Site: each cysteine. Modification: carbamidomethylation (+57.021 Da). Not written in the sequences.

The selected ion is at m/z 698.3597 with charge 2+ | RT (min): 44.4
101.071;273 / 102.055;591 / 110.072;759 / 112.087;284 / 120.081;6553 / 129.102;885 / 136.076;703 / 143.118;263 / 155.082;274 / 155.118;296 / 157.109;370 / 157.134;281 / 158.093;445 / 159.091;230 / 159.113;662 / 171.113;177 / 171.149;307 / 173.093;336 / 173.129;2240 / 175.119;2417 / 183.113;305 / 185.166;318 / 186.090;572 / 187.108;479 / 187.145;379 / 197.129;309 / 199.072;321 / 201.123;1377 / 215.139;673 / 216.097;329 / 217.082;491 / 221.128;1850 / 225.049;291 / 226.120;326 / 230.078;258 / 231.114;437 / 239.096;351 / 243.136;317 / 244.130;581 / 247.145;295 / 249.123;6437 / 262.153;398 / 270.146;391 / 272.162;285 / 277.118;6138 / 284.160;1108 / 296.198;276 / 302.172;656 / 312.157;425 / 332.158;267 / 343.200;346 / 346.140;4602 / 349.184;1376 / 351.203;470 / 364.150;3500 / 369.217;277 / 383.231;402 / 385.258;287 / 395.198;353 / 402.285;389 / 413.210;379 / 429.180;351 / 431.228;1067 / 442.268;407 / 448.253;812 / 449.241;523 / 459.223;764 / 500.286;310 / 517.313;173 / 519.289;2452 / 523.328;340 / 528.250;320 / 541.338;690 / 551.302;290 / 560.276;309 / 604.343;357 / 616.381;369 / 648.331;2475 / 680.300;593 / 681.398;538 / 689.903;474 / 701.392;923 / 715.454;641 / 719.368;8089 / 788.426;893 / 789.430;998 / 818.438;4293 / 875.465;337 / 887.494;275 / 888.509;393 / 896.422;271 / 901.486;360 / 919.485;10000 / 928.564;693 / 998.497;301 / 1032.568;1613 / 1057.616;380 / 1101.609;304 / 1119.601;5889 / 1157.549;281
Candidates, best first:
1. FESITVAEAVSSR - 0.99
Formula: C60H98N16O22; Calculated monoisotopic mass: 1394.7042 Da; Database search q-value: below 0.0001; Order taken from the database: F1-E2
Annotation: y1 175.12 | y2 262.15 | y3 349.18 | y4 448.25 | y5 519.29 | y6 648.33 | y7 719.37 | y8 818.44 | y9 919.49 | y10 1032.57 | y11 1119.60 | b2 277.12 | b3 364.15 | y1-H2O 157.11 | y1-NH3 158.09 | y3-NH3 332.16 | y4-NH3 431.23 | y11-H2O++ 551.30 | b3-H2O 346.14 | b4-H2O 459.22 | b5-H2O 560.28 | a2 249.12 | int VA-CO 143.12 | int VA 171.11 | int SI-CO 173.13 | int SI-H2O 183.11 | int IT-CO 187.15 | int IT-H2O 197.13 | int ES-H2O 199.07 | int SI 201.12 | int IT 215.14 | int ES 217.08 | int TVA 272.16 | int SIT-H2O 284.16 | int SIT 302.17 | imm(E) 102.06 | imm(R-NH3) 112.09 | imm(F) 120.08
Likely also present: SVTVTLTAADGDAVSPGTTVAR, charge 3, m/z 697.03; its peaks: b2 187.11 | y6 604.34 | y7 701.39 | y8 788.43 | y9 887.49

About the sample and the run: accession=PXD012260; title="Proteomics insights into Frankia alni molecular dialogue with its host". Sample species: Frankia alni ACN14a. The protein sample was treated with trypsin for digestion. Measured on Q Exactive.